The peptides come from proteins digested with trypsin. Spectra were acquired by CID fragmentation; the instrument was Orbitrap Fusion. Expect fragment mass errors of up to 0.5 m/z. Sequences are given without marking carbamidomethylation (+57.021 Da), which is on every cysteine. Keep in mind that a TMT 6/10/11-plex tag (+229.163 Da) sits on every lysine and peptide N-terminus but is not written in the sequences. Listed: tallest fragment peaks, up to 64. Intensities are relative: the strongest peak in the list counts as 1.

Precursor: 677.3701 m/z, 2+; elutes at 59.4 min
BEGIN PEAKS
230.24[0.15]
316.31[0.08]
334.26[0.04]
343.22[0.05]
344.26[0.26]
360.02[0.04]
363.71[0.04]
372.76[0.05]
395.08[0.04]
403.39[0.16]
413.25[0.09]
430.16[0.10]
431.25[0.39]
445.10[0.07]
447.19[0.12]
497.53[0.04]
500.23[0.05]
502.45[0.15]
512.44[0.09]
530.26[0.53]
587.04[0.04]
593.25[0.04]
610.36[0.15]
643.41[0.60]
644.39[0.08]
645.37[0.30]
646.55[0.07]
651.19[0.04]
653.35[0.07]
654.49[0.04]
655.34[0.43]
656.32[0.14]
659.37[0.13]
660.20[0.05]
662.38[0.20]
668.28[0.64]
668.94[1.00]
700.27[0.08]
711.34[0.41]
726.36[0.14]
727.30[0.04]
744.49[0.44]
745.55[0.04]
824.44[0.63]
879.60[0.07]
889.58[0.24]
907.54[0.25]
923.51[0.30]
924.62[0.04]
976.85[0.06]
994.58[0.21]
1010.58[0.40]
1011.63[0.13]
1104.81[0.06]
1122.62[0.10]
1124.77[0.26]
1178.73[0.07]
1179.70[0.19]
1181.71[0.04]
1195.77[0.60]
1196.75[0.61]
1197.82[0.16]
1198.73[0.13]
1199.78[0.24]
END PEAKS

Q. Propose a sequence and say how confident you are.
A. NSVITYSQGR (high)

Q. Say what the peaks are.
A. 316.31: a1 | 343.22: y3-NH3 | 344.26: b1 | 403.39: a2 | 413.25: b2-H2O | 430.16: y4-NH3 | 431.25: b2 | 447.19: y4 | 502.45: a3 | 512.44: b3-H2O | 530.26: b3 | 593.25: y5-NH3 | 610.36: y5 | 643.41: b4 | 644.39: b4 isotope | 668.28: precursor-H2O++ | 711.34: y6 | 726.36: b5-H2O | 727.30: b5-H2O isotope | 744.49: b5 | 745.55: b5 isotope | 824.44: y7 | 879.60: a6 | 889.58: b6-H2O | 907.54: b6 | 923.51: y8 | 924.62: y8 isotope | 994.58: b7 | 1010.58: y9 | 1011.63: y9 isotope | 1122.62: b8 | 1179.70: b9

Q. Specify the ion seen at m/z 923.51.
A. mz=923.51; ion=y8; description=the last 8 residues (VITYSQGR), charge 1+